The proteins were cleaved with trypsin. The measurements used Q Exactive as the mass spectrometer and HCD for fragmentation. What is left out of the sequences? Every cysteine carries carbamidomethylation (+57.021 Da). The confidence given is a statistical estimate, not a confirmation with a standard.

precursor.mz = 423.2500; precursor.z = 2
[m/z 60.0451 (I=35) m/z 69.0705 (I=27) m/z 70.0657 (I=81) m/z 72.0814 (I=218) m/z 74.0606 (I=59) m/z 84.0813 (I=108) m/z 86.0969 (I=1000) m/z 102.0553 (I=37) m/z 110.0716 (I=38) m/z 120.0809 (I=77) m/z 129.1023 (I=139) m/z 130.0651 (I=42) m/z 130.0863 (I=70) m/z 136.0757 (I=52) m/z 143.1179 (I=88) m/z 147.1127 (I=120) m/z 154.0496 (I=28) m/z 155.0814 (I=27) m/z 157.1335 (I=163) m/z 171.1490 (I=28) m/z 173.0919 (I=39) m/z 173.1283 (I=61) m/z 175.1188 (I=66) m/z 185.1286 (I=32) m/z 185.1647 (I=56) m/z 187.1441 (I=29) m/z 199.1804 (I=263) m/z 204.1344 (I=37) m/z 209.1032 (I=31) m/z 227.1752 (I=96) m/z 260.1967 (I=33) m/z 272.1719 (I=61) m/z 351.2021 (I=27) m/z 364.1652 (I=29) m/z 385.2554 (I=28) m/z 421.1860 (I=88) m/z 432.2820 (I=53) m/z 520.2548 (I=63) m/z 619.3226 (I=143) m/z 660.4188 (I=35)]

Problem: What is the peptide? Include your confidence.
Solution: IIVVGCGK (0.99)

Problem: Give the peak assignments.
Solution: 72.08: imm V, 84.08: imm K-NH3, 86.10: imm L/I, 129.10: y1-H2O, 130.09: y1-NH3, 147.11: y1, 199.18: a2, 204.13: y2, 227.18: b2, 364.17: y3, 421.19: y4, 520.25: y5, 619.32: y6

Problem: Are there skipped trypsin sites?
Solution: Missed sites: 0.